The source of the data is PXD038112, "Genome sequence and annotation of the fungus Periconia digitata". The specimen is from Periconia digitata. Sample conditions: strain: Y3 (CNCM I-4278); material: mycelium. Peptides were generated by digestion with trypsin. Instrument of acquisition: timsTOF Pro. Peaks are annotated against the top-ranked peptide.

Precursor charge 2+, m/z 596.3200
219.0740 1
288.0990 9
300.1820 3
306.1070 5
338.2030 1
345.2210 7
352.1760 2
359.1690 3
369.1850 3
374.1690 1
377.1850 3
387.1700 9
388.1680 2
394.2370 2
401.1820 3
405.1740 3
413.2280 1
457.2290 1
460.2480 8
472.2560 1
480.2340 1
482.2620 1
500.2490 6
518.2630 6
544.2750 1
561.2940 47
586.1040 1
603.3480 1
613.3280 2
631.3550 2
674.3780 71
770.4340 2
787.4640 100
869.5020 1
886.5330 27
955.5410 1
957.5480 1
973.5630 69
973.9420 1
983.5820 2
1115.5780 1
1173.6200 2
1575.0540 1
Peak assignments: b3-H2O = 288.0990, b3 = 306.1070, y3 = 345.2210, a4 = 377.1850, b4-H2O = 387.1700, y7 2+ = 394.2370, b4 = 405.1740, y4 = 460.2480, b5-H2O = 500.2490, b5 = 518.2630, y5-NH3 = 544.2750, y5 = 561.2940, a6 = 603.3480, b6-H2O = 613.3280, b6 = 631.3550, y6 = 674.3780, y7-NH3 = 770.4340, y7 = 787.4640, y8-NH3 = 869.5020, y8 = 886.5330, y9-H2O = 955.5410, y9 = 973.5630
Likeliest peptide: SMSVLITDGLR (confident, 99%)
Modified residues: none | Monoisotopic mass: 1190.6329 Da | Cleavages seen: 7 of 10 | From protein: Major facilitator superfamily (MFS) profile domain-containing protein (PDIGIT_LOCUS2994, A0A9W4U4Z9) | Protein positions: 274-284 | Taxon: Periconia digitata | Order taken from the database: S1-M2, G9-R11